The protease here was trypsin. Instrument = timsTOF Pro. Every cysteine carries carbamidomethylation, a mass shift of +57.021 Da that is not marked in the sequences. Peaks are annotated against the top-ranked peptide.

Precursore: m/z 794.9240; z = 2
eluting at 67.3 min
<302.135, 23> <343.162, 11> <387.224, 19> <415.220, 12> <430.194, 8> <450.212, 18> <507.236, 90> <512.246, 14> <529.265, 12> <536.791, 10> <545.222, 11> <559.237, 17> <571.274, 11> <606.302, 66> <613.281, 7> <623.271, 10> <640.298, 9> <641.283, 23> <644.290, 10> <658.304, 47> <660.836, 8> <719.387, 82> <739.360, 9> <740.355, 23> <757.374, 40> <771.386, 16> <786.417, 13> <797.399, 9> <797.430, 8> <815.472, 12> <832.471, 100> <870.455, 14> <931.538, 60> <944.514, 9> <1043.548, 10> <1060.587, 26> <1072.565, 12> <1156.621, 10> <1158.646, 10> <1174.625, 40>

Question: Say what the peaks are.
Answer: b3 302.135; int(DIN) 343.162; a4 387.224; b4 415.220; int(SDIN) 430.194; y4 450.212; y5 507.236; b5 529.265; y6 606.302; b6-H2O 640.298; b6-NH3 641.283; b6 658.304; y7 719.387; b7-H2O 739.360; b7 757.374; y8 832.471; b8 870.455; y9 931.538; y10-NH3 1043.548; y10 1060.587; y11-H2O 1156.621; y11 1174.625

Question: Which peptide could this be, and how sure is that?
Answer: VSDINEVILVGGMSR, 0.99

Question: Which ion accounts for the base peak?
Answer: Peak m/z 832.471 -> y8: the last 8 residues (ILVGGMSR), charge 1+.

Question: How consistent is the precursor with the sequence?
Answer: Referenced to the computed m/z of 794.9218, the error is +2.8 ppm.

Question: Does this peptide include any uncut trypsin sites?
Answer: No, none.

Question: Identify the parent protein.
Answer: Heat shock 70 kDa protein cognate 5 (IZO911_LOCUS12128, A0A813ZG50, Adineta steineri), residues 381 to 395 (not unique: other genes encoding it, 3).